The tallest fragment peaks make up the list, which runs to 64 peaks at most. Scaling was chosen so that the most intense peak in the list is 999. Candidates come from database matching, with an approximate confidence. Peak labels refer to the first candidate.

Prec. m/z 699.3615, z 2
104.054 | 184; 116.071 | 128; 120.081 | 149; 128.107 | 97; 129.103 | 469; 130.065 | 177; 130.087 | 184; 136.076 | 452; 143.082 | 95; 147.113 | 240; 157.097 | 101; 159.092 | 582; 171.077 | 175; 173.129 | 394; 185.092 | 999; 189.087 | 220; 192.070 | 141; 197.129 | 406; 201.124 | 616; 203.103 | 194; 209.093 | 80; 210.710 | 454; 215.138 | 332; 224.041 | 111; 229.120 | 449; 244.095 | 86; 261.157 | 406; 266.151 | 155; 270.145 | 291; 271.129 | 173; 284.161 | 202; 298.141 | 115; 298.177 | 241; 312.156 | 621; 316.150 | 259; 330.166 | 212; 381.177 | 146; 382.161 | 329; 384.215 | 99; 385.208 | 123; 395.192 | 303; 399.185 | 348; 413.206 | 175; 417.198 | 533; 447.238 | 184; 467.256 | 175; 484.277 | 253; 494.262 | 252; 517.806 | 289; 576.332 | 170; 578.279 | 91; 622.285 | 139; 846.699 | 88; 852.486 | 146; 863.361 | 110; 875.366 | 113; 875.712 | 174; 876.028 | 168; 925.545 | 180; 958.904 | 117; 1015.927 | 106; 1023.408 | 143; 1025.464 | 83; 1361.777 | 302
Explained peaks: y1 +K (147.113); y6 (576.332); y8 +YI (852.486); b2 +ST (189.087); b4 +VE (417.198); y1-H2O (129.103); y1-NH3 (130.087); y2-NH3 (201.124); b2-H2O (171.077); b3-H2O (270.145); b4-H2O (399.185); internal TVE-H2O (312.156); internal TVE (330.166); imm(Y) (136.076)
Top hit: STVEEYITSAVAK
Match confidence: 80%
Observed mass: 1396.708 Da

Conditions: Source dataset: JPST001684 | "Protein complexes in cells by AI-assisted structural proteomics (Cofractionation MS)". The sample is from Bacillus subtilis subsp. subtilis str. 168. Conditions of this sample: strain: 168. Digest: trypsin. MS used: Q Exactive.